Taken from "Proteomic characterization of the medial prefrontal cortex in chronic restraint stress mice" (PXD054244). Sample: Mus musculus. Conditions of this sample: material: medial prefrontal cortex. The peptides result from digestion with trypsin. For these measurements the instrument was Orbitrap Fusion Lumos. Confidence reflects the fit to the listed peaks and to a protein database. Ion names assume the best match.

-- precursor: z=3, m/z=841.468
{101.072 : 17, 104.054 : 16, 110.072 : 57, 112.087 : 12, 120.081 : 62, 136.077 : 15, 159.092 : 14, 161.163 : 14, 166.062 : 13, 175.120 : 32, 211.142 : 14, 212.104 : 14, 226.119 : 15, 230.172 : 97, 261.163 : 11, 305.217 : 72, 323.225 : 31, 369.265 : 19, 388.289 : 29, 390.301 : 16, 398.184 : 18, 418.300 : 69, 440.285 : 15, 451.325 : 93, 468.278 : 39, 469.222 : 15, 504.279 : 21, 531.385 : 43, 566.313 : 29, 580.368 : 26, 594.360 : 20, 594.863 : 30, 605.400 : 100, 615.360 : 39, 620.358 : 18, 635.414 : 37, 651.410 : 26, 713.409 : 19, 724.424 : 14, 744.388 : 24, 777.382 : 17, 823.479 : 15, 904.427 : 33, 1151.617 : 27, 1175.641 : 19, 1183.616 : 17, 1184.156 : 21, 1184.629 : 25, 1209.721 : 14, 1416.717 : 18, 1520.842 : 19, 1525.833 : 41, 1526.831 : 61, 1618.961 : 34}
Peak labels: 101.072 = immonium Q, 112.087 = immonium R-NH3, 120.081 = immonium F, 136.077 = immonium Y, 261.163 = y_2-NH3^2+, 305.217 = intact tag, 440.285 = a_1, 451.325 = y_1, 468.278 = b_1, 635.414 = y_3, 744.388 = b_3, 904.427 = b_4, 1209.721 = y_8, 1618.961 = y_12
Suggested sequence: [TMTpro]-YFEC[Carbamidomethyl]PALQGIFTRPSK[TMTpro], probability 0.90
PTMs: a TMTpro tag on the N-terminus, carbamidomethylation on C4 and a TMTpro tag on K16 | Matched intensity: 29% | Residues whose order the peaks leave open: F2-E3, P5-Q8, G9-R13, P14-S15